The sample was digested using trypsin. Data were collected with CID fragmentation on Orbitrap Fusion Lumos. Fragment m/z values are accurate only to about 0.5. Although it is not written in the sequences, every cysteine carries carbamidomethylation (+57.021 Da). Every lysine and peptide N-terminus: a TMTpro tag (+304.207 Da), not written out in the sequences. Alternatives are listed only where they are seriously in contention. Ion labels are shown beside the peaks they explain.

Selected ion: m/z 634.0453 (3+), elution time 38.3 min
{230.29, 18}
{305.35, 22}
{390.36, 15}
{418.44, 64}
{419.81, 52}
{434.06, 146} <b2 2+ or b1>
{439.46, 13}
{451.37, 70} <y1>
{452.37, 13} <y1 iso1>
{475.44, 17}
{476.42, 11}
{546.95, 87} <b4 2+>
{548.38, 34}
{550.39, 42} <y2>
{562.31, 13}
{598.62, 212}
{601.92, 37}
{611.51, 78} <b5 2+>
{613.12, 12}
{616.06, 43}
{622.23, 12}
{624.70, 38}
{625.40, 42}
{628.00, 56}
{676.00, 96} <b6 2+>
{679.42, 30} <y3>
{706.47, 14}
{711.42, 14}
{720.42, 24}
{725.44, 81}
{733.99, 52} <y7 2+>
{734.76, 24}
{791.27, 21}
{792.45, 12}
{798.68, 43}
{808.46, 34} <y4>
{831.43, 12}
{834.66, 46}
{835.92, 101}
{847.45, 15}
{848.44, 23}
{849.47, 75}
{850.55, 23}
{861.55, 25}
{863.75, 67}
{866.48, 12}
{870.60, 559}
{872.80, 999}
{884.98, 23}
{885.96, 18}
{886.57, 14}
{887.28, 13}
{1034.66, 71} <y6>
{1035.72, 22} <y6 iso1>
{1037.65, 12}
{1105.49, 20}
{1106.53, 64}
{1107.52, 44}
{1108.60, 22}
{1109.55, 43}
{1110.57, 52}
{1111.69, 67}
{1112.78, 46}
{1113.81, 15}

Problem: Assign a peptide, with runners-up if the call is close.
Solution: EKPEEEVK [very strong, 99%]